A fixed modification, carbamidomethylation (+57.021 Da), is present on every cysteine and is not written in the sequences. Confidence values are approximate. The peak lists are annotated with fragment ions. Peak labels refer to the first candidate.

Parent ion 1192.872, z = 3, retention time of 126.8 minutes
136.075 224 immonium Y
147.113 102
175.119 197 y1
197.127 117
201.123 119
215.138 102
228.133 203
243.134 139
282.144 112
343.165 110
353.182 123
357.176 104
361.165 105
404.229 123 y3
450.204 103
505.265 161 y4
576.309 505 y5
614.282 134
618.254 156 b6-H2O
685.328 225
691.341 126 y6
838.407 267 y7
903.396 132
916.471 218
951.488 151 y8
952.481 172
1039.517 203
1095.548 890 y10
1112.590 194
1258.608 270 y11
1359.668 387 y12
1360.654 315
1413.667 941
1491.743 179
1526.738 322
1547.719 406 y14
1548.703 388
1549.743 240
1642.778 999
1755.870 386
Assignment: ASNESFGYTEDEIVSSDVVGMTYGSLFDATQTR (strong)
Elemental formula: C153H230N38O59S
Cleavages seen: 11 of 32
Cleavage: one end was not made by the enzyme
Residues whose order the peaks leave open: A1-V19, G20-M21, G24-S25, Q31-T32

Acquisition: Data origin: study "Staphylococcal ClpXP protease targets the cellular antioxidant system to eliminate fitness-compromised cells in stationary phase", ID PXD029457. This sample is of Staphylococcus aureus origin. The protein sample was treated with trypsin for digestion. Instrument for these spectra: Orbitrap Fusion Lumos.